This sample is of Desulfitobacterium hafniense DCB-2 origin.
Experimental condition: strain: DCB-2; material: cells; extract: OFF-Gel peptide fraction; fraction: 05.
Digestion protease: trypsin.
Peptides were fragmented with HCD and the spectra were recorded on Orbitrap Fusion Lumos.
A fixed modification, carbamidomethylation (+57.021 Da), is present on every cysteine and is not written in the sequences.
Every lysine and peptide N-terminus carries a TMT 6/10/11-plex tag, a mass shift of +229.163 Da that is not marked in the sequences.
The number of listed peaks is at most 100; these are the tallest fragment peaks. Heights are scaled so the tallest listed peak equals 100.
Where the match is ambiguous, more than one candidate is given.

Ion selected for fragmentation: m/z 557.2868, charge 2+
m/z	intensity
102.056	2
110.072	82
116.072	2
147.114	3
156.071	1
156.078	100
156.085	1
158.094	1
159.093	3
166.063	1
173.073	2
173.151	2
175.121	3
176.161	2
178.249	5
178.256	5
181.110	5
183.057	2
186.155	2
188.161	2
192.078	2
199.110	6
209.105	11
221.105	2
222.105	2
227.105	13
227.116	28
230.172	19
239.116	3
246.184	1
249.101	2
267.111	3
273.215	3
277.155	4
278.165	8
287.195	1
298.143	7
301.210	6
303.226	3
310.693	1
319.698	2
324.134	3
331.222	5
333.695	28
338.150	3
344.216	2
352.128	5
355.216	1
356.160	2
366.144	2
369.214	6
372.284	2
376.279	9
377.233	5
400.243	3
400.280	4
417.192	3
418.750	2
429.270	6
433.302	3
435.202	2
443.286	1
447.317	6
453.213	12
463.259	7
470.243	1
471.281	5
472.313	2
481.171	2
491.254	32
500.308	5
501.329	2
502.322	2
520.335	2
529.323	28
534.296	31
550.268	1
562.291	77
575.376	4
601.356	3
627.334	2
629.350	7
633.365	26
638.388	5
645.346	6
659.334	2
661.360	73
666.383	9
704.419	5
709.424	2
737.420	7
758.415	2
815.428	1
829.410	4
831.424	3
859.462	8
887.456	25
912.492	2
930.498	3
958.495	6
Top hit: TCAVPEAH
Probability: 0.99
Mods: only the fixed ones | Formula: C44[13C]4H77N12[15N]O15S | Calculated monoisotopic mass: 1112.5487 Da | Error: +9.3 ppm | Share of listed intensity explained: 66% | Bond coverage: 7 of 7 | Protein: Threonine/serine exporter-like N-terminal domain-containing protein (Dhaf_0768, B8FW46) | Position in protein: 39-46 | Protein's organism: Desulfitobacterium hafniense | Order not shown by the fragments: none
Peak labels: imm. E (102.056), imm. H (110.072), y1 (156.078), internal PE-CO (199.110), y2-H2O (209.105), internal PE (227.105), y2 (227.116), whole tag (230.172), internal PEA (298.143), a1 (303.226), b1 (331.222), y3-H2O (338.150), y3 (356.160), y4-H2O (435.202), y4 (453.213), a2 (463.259), b2 (491.254), a3 (534.296), b3 (562.291), a4 (633.365), b4 (661.360), b5 (758.415), a6 (859.462), b6 (887.456), a7 (930.498), b7 (958.495)